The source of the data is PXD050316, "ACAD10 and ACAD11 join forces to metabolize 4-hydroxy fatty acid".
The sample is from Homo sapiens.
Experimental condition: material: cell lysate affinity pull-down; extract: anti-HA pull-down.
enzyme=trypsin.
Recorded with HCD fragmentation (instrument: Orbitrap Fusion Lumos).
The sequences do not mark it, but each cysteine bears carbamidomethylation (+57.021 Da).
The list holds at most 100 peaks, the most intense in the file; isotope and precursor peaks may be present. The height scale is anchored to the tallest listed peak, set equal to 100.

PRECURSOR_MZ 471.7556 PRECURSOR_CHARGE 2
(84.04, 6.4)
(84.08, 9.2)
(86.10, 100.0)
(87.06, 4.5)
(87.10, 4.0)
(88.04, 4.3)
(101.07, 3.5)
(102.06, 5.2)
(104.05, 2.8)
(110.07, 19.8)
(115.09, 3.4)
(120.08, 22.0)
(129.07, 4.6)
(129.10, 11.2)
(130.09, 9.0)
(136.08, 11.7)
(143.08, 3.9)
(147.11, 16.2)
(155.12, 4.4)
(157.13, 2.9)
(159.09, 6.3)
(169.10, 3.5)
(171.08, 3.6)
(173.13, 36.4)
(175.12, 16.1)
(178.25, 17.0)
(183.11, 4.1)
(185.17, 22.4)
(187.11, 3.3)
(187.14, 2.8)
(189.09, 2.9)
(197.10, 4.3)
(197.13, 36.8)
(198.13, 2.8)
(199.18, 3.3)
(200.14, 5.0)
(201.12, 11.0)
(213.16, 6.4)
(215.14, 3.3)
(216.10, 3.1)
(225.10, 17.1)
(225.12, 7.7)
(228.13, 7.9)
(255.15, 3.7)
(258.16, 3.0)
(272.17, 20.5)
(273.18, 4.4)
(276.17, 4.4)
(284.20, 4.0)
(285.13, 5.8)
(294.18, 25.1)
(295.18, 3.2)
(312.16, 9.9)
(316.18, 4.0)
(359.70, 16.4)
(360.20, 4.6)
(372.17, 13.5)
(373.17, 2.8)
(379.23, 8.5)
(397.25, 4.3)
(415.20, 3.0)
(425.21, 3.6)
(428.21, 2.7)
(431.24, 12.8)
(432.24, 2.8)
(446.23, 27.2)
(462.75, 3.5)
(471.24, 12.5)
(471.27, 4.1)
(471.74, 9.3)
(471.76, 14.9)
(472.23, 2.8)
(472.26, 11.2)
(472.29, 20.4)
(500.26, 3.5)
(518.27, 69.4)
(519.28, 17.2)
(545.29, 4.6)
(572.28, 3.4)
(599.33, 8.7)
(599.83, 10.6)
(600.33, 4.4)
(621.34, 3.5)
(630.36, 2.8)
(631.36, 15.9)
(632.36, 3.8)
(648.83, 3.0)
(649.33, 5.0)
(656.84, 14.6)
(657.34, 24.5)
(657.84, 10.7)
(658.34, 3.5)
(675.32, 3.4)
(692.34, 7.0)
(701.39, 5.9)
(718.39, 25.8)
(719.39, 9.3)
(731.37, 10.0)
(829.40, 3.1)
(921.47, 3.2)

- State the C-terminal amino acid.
  Lysine, i.e. K.

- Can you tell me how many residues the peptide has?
  8 residues.

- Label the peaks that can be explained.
  147.11 y1; 294.18 y2; 431.24 y3; 518.27 y4; 631.36 y5; 316.18 y5++; 718.39 y6; 359.70 y6++; 225.12 b2; 312.16 b3; 649.33 b6; 129.10 y1-H2O; 130.09 y1-NH3; 276.17 y2-H2O; 500.26 y4-H2O; 84.04 a1; 197.13 a2; 621.34 a6; 462.75 precursor-H2O++; 471.76 precursor++; 173.13 int LS-CO; 183.11 int LS-H2O; 197.10 int SH-CO; 201.12 int LS; 225.10 int SH; 285.13 int HF; 372.17 int SHF; 425.21 int SISH; 84.08 immonium K-NH3; 86.10 immonium L/I; 101.07 immonium Q; 110.07 immonium H; 120.08 immonium F; 87.10 immonium L/I iso1; 198.13 a2 iso1; 295.18 y2 iso1; 360.20 y6++ iso1; 373.17 int SHF iso1; 432.24 y3 iso1; 472.26 precursor++ iso1; 519.28 y4 iso1; 632.36 y5 iso1; 719.39 y6 iso1

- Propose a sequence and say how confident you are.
  - (-17.03)-QLSISHFK [very high]

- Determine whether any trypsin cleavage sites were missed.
  Zero missed sites.

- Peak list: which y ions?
  y1, y2, y3, y4, y5 and y6.

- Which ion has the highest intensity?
  The identity of the m/z 86.10 peak is immonium L/I: the immonium ion of leucine or isoleucine.

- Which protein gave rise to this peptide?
  Dimethyladenosine transferase 1, mitochondrial (TFB1M, Q8WVM0), residues 294 to 301.